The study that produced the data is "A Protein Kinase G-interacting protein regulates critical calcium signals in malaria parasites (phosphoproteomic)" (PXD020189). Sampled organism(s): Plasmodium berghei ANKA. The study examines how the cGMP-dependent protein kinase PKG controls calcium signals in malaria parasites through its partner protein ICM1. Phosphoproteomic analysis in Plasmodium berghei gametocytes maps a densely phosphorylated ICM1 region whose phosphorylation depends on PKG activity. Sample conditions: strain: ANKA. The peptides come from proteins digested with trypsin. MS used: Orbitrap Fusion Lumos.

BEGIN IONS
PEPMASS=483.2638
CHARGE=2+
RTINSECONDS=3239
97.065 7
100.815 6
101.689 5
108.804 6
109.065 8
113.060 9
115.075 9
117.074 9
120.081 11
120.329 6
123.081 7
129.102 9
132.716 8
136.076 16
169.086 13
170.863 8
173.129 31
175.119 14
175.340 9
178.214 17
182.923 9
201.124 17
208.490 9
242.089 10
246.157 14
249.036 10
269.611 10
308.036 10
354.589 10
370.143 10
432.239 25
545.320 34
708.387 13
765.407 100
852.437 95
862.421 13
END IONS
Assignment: LSGYIWAR (very high)
Theoretical neutral mass: 964.5131 Da | Precursor error: -0.0 ppm | Share of listed intensity explained: 60% | Bonds covered: 7 of 7 | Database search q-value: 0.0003 | Organism: Plasmodium berghei | Measured neutral mass: 964.513 Da | Order taken from the database: none
Annotated peaks:
136.076	Imm-Y
173.129	a2
175.119	y1
201.124	b2
246.157	y2
432.239	y3
545.320	y4
708.387	y5
765.407	y6
852.437	y7